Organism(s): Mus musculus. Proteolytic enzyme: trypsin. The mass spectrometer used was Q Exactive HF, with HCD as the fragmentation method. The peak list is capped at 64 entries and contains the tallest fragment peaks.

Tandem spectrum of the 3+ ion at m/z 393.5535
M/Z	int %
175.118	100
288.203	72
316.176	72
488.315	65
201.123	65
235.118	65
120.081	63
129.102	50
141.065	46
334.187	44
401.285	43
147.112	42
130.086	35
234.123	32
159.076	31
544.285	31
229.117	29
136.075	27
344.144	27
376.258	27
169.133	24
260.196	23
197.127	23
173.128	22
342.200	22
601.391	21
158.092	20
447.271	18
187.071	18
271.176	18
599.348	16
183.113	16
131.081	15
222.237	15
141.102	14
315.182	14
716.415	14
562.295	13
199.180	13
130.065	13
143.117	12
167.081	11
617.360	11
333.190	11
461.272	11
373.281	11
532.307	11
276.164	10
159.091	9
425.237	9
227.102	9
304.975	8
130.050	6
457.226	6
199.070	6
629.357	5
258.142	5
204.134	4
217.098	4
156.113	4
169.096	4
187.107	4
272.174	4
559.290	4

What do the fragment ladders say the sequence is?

Precursor m/z 393.5535 at 3+ works out to 1177.639 Da neutral mass.

Here is the y series, read from the C-terminus and starting from water plus a proton (19.018):
y1 175.118: +156.100 = R
y2 288.203: +113.085 = L/I
y3 401.285: +113.082 = L/I
y4 488.315: +87.030 = S
y5 617.360: +129.045 = E
Step from the final y ion to the whole peptide (MH+): 561.29 = an unassigned stretch

The b series goes from the N-terminus, and its starting value is a proton (1.007):
b2 235.118: +234.111 = possibly A + Y, or F + S, or H + P
b3 334.187: +99.069 = V
b4 447.271: +113.084 = L/I
b5 562.295: +115.024 = D

So far the sequence reads <234.111>VLDESLLR, with masses in place of the unread parts. Leu and Ile weigh the same, so both are written L.

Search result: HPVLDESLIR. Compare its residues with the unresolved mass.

234.111 Da is HP, whose residues add up to 234.112.
Total: 1177.646 Da calculated, 1177.639 Da from the precursor.

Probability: 99%
Ions assigned: 175.12 (y1), 288.20 (y2), 401.29 (y3), 488.32 (y4), 617.36 (y5), 235.12 (b2), 334.19 (b3), 447.27 (b4), 562.30 (b5), 158.09 (y1-NH3), 271.18 (y2-NH3), 599.35 (y5-H2O), 316.18 (b3-H2O), 544.29 (b5-H2O), 425.24 (internal PVLD), 457.23 (internal VLDE)